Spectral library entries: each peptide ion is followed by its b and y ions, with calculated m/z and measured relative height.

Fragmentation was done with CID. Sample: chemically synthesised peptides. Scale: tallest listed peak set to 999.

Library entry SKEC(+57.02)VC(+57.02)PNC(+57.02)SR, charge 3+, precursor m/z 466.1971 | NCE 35
633.277 : 999 "y5"
382.657 : 876 "b6++"
397.158 : 500 "y6++"
317.142 : 478 "y5++"
604.276 : 256 "b5"
764.307 : 210 "b6"
591.228 : 164 "y9++"
422.182 : 88 "y3"
302.642 : 67 "b5++"
505.208 : 64 "b4"
488.205 : 56 "b8++"
793.308 : 56 "y6"
216.134 : 53 "b2"
431.183 : 49 "b7++"
446.692 : 40 "y7++"
536.225 : 40 "y4"
568.220 : 40 "b9++"
611.736 : 33 "b10++"
526.707 : 30 "y8++"
262.151 : 29 "y2"
345.177 : 23 "b3"
211.594 : 11 "y3++"
655.276 : 10 "y10++"
175.119 : 10 "y1"
253.107 : 6 "b4++"
268.616 : 4 "y4++"
173.092 : 2 "b3++"
975.402 : 2 "b8"
861.359 : 1 "b7"
892.376 : 1 "y7"

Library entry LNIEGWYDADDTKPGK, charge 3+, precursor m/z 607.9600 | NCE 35
797.873 : 999 "y14++"
676.810 : 582 "y12++"
741.331 : 512 "y13++"
854.894 : 195 "y15++"
228.134 : 137 "b2"
555.259 : 70 "y10++"
648.299 : 66 "y11++"
341.218 : 45 "b3"
470.261 : 42 "b4"
301.187 : 31 "y3"
473.727 : 23 "y9++"
530.330 : 22 "y5"
416.214 : 14 "y8++"
645.357 : 14 "y6"
713.362 : 14 "b6"
760.384 : 11 "y7"
380.695 : 10 "y7++"
527.282 : 10 "b5"
831.421 : 9 "y8"
265.668 : 7 "y5++"
761.346 : 7 "b13++"
991.452 : 6 "b8"
429.282 : 6 "y4"
946.448 : 6 "y9"
838.384 : 5 "b15++"
323.182 : 4 "y6++"
1109.511 : 3 "y10"
876.425 : 3 "b7"
1295.590 : 3 "y11"
215.145 : 2 "y4++"
1292.543 : 2 "b11"
204.134 : 1 "y2"
1062.489 : 1 "b9"
1177.516 : 1 "b10"
1393.591 : 1 "b12"
1352.612 : 1 "y12"

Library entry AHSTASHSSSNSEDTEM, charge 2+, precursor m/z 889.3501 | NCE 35
814.825 : 999 "b16++"
750.303 : 229 "b15++"
1283.525 : 210 "b13"
1398.552 : 168 "b14"
1569.597 : 158 "y15"
741.786 : 156 "y14++"
779.343 : 130 "b8"
699.779 : 116 "b14++"
692.311 : 106 "b7"
1086.389 : 103 "y10"
1067.450 : 93 "b11"
1482.565 : 73 "y14"
691.262 : 66 "y13++"
1381.517 : 55 "y13"
999.357 : 54 "y9"
866.375 : 54 "b9"
1154.482 : 41 "b12"
1223.448 : 40 "y11"
577.745 : 36 "b12++"
853.832 : 36 "y16++"
1310.480 : 33 "y12"
642.266 : 33 "b13++"
380.149 : 26 "y3"
468.220 : 26 "b5"
953.407 : 24 "b10"
296.135 : 22 "b3"
624.218 : 21 "y5"
495.176 : 20 "y4"
912.325 : 7 "y8"
397.183 : 5 "b4"

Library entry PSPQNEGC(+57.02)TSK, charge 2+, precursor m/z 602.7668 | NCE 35
510.724 : 999 "y9++"
554.240 : 181 "y10++"
1020.441 : 110 "y9"
552.245 : 91 "y5"
795.330 : 86 "y7"
185.092 : 52 "b2"
681.287 : 30 "y6"
495.223 : 27 "y4"
234.145 : 24 "y2"
341.147 : 15 "y6++"
1058.421 : 13 "b10"
971.389 : 12 "b9"

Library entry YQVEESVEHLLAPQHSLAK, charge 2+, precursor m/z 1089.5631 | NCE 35
1398.690 : 999 "b12"
780.436 : 963 "y7"
1214.569 : 704 "b10"
1214.700 : 704 "y11"
1327.653 : 603 "b11"
1016.510 : 527 "b18++"
851.473 : 469 "y8"
964.426 : 427 "b8"
964.557 : 427 "y9"
1343.743 : 217 "y12"
1077.641 : 210 "y10"
1008.031 : 187 "y18++"
1101.485 : 156 "b9"
980.992 : 136 "b17++"
924.450 : 130 "b16++"
1529.844 : 113 "y14"
829.947 : 87 "y15++"
894.468 : 87 "y16++"
555.325 : 85 "y5"
880.934 : 82 "b15++"
736.315 : 75 "b6"
748.375 : 66 "b13++"
835.383 : 60 "b7"
520.240 : 52 "b4"
1442.811 : 45 "y13"
649.283 : 43 "b5"
418.266 : 40 "y4"
1623.801 : 40 "b14"
765.425 : 39 "y14++"
683.383 : 35 "y6"
1760.860 : 35 "b15"
672.375 : 34 "y12++"
1847.892 : 23 "b16"
539.324 : 20 "y10++"
1787.929 : 19 "y16"
664.330 : 18 "b11++"
812.404 : 14 "b14++"
1658.886 : 14 "y15"
391.198 : 13 "b3"
1495.743 : 12 "b13"
551.246 : 12 "b9++"
331.234 : 11 "y3"
1886.997 : 7 "y17"
1960.976 : 6 "b17"

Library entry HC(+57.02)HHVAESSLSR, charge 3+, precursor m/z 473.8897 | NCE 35
749.379 : 999 "y7"
336.145 : 822 "b5++"
286.611 : 472 "b4++"
371.664 : 343 "b6++"
678.342 : 341 "y6"
572.215 : 306 "b4"
549.299 : 258 "y5"
561.786 : 184 "y10++"
436.185 : 177 "b7++"
493.257 : 160 "y9++"
462.267 : 152 "y4"
641.802 : 149 "y11++"
435.156 : 130 "b3"
298.097 : 109 "b2"
848.447 : 106 "y8"
375.193 : 44 "y7++"
375.235 : 44 "y3"
424.727 : 38 "y8++"
262.151 : 36 "y2"
523.217 : 31 "b9++"
671.283 : 30 "b5"
623.275 : 18 "b11++"
985.506 : 16 "y9"
275.153 : 15 "y5++"
479.701 : 12 "b8++"
579.759 : 12 "b10++"
175.119 : 11 "y1"
742.320 : 3 "b6"
871.363 : 2 "b7"

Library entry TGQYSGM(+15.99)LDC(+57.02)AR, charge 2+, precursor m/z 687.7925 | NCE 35
925.387 : 999 "y8"
838.355 : 706 "y7"
1088.450 : 683 "y9"
521.214 : 351 "y4"
634.298 : 274 "y5"
406.187 : 266 "y3"
608.758 : 246 "y10++"
450.198 : 237 "b4"
287.135 : 195 "b3"
969.398 : 168 "b9"
781.333 : 142 "y6"
537.230 : 125 "b5"
854.371 : 107 "b8"
637.269 : 76 "y11++"
544.729 : 69 "y9++"
1200.466 : 61 "b11"
741.287 : 45 "b7"
246.156 : 42 "y2"
594.252 : 29 "b6"
463.197 : 27 "y8++"
1129.429 : 23 "b10"
1216.509 : 10 "y10"
419.681 : 9 "y7++"
391.170 : 6 "y6++"
1273.530 : 3 "y11"